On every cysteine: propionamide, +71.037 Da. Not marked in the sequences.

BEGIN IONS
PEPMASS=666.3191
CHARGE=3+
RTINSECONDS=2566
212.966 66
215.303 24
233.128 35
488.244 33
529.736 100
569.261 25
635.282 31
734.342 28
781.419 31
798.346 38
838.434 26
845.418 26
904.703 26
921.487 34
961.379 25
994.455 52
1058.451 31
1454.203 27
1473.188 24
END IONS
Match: TTAAHSLVGTPYYM(ox)SPER (high)
Modifications: oxidation on M14; Chemical formula: C87H133N23O29S; Error: -0.3 ppm; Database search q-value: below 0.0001
Annotation: 488.24 is y4 | 529.74 is y8++ | 569.26 is b6 | 635.28 is y5 | 734.34 is y6-CH4SO | 781.42 is b8 | 798.35 is y6 | 838.43 is b9 | 921.49 is b10-H2O | 994.46 is y8-CH4SO | 1058.45 is y8

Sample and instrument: The sample material stems from Bos taurus. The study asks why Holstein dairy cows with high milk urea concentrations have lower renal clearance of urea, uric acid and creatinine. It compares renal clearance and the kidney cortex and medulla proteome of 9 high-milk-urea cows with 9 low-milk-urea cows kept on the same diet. Experimental condition: strain: German Holstein; material: kidney cortex and medulla; medium: total mixed ration, 15% crude protein. Protein cleavage by trypsin. The data come from Q Exactive HF.